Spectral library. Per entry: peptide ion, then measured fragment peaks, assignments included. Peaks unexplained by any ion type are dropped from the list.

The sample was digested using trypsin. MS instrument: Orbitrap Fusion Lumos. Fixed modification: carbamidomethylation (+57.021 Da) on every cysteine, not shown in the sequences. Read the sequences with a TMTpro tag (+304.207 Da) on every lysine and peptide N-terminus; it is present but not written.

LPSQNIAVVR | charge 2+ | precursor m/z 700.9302
983.562, int 100 = y9+
418.298, int 61 = b1+
390.303, int 26 = a1+
305.214, int 18 = tag ion
844.484, int 14 = b5+
427.193, int 7 = internal-PSQN
1028.609, int 7 = b7+
540.276, int 7 = internal-PSQNI
730.440, int 6 = b4+
886.511, int 4 = y8+
1127.676, int 4 = b8+
799.477, int 4 = y7+
957.571, int 4 = b6+
444.292, int 4 = y4+
966.541, int 3 = y9-NH3+
373.255, int 3 = y3+
274.187, int 3 = y2+
Conf.: 99%

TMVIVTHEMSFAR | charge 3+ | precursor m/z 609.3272
636.371, int 100 = b3+
740.338, int 51 = y6+
537.298, int 46 = b2+
749.453, int 42 = b4+
877.392, int 37 = y7+
978.446, int 35 = y8+
611.298, int 22 = y5+
1077.516, int 21 = y9+
305.214, int 20 = tag ion
1190.590, int 17 = y10+
439.201, int 17 = y7++
949.570, int 15 = b6+
Conf.: 99%

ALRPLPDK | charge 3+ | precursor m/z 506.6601
451.320, int 100 = y1+
663.400, int 83 = y3+
534.329, int 74 = b7++
628.407, int 55 = b3-NH3+
323.223, int 37 = b3++
305.213, int 32 = tag ion
873.539, int 29 = y5+
376.252, int 29 = b1+
566.344, int 21 = y2+
489.336, int 20 = b2+
332.204, int 15 = y3++
363.236, int 14 = b4-NH3++
348.256, int 11 = a1+
Conf.: 99%

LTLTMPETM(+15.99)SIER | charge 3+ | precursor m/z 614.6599
914.454, int 100 = y8-CH4SO+
733.475, int 76 = b4+
715.464, int 56 = b4-H2O+
519.344, int 53 = b2+
632.428, int 49 = b3+
978.451, int 43 = y8+
489.730, int 38 = y8++
418.297, int 31 = b1+
688.360, int 31 = y6-CH4SO+
752.358, int 22 = y6+
817.402, int 22 = y7-CH4SO+
881.399, int 18 = y7+
501.334, int 15 = b2-H2O+
227.102, int 14 = internal-PE
305.213, int 13 = tag ion
504.274, int 12 = y4+
846.505, int 11 = b5-H2O+
864.515, int 11 = b5+
457.730, int 11 = y8-CH4SO++
175.118, int 10 = y1+
480.724, int 10 = y8-H2O++
604.433, int 8 = a3+
587.313, int 7 = y5-CH4SO+
705.480, int 7 = a4+
651.311, int 7 = y5+
390.303, int 6 = a1+
1045.495, int 6 = y9-CH4SO+
328.148, int 5 = internal-PET
863.388, int 5 = y7-H2O+
Conf.: 99%